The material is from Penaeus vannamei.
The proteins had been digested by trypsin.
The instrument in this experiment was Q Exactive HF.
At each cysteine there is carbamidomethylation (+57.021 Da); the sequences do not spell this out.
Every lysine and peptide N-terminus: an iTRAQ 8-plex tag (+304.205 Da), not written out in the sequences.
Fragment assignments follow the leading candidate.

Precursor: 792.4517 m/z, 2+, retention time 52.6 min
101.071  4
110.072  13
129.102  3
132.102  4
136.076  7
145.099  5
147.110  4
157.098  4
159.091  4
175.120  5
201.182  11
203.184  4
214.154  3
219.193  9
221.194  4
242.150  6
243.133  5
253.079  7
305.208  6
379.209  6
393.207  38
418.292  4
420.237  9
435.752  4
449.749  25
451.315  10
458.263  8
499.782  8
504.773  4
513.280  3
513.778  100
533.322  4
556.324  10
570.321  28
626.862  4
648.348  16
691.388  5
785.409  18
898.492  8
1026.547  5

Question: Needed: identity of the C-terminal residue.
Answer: The residue is leucine or isoleucine (L/I).

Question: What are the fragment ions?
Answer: imm Q at 101.071, imm H at 110.072, y1 at 132.102, int(IQ-CO) at 214.154, int(IQ) at 242.150, int(IE) at 243.133, int(HIQ) at 379.209, b1 at 420.237, b5++ at 449.749, b6-H2O++ at 504.773, b6++ at 513.778, b2 at 533.322, b7++ at 570.321, b8++ at 626.862, b3 at 648.348, b9++ at 691.388, b4 at 785.409, b5 at 898.492, b6 at 1026.547

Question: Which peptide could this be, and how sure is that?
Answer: DIDHIQIIEAL (very high, 99%)

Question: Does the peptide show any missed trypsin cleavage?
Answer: No missed sites.

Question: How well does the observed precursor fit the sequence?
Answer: Referenced to the computed m/z of 792.4509, the error is +1.0 ppm.

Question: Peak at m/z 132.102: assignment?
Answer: That peak, m/z 132.102, is y1: the last residue (L), charge 1+.